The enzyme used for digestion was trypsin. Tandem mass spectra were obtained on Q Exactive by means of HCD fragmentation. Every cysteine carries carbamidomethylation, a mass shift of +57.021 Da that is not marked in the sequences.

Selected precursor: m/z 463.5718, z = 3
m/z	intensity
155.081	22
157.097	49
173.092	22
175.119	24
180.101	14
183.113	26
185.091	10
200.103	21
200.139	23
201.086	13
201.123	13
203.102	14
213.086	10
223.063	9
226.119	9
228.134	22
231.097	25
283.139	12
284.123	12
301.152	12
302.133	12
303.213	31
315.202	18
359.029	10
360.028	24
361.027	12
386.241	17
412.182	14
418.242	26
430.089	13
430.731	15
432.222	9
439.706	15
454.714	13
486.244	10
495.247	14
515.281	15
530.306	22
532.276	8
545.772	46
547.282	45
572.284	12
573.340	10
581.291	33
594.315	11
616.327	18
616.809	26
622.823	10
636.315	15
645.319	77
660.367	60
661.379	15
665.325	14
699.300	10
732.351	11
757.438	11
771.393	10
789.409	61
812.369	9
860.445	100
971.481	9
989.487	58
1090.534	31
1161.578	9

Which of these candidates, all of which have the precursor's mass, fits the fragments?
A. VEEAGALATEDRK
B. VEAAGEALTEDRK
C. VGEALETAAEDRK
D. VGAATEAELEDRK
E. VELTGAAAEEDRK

Select D (VGAATEAELEDRK).

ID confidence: near certain, 99%
Peak assignments:
  303.213 y2
  418.242 y3
  547.282 y4
  660.367 y5
  789.409 y6
  860.445 y7
  430.731 y7(2+)
  989.487 y8
  495.247 y8(2+)
  1090.534 y9
  545.772 y9(2+)
  1161.578 y10
  581.291 y10(2+)
  616.809 y11(2+)
  645.319 y12(2+)
  157.097 b2
  228.134 b3
  771.393 y6-H2O
  486.244 y8-H2O(2+)
  572.284 y10-H2O(2+)
  636.315 y12-H2O(2+)
  200.139 a3
  155.081 internal-AT-H2O
  173.092 internal-AT
  200.103 internal-GAA
  201.086 internal-EA
  203.102 internal-TE-CO
  213.086 internal-TE-H2O
  231.097 internal-TE
  284.123 internal-ATE-H2O
  301.152 internal-GAAT
  302.133 internal-ATE